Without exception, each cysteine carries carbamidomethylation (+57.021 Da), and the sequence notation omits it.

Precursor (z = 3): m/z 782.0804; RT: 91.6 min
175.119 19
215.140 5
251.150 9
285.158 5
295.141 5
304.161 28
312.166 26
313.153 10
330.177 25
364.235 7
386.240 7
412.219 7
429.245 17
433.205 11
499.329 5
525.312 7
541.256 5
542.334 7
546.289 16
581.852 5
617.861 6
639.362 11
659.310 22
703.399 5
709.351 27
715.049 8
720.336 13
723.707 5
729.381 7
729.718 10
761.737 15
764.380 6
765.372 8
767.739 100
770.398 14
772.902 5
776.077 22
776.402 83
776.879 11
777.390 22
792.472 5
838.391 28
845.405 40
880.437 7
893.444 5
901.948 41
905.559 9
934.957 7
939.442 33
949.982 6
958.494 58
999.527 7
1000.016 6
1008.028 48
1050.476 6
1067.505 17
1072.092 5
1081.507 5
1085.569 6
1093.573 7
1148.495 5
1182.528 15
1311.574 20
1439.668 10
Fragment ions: 175.119 = y1 +R | 304.161 = y2 +E | 433.205 = y3 +E | 546.289 = y4 +L | 709.351 = y5 +Y | 838.391 = y6 +E | 939.442 = y7 +T | 1067.505 = y8 +Q | 1182.528 = y9 +D | 1311.574 = y10 +E | 1439.668 = y11 +K | 720.336 = y11²⁺ | 776.879 = y12²⁺ +L | 845.405 = y13²⁺ +H | 901.948 = y14²⁺ +L | 958.494 = y15²⁺ +I | 1008.028 = y16²⁺ +V | 715.049 = y17³⁺ +K | 330.177 = b3 +[Carbamyl]-GTK | 429.245 = b4 +V | 542.334 = b5 +I | 792.472 = b7 +LH | 905.559 = b8 +L | 581.852 = b10²⁺ +KE | 639.362 = b11²⁺ +D | 703.399 = b12²⁺ +Q | 1085.569 = b18²⁺ | 1050.476 = y8-NH3 | 893.444 = y14-NH3²⁺ | 949.982 = y15-NH3²⁺ | 312.166 = b3-H2O | 313.153 = b3-NH3 | 412.219 = b4-NH3 | 776.077 = p-H2O³⁺ | 776.402 = p-NH3³⁺ | 251.150 = int LH | 364.235 = int ILH
Leading candidate: [Carbamyl]-GTKVILHLKEDQTEYLEER (secure)
Elemental formula: C102H166N28O35
Error: +5.3 ppm
Matched intensity: 70%
Cleavages seen: 17 of 18

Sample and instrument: The specimen is from Homo sapiens. MS2 fragmentation method: HCD.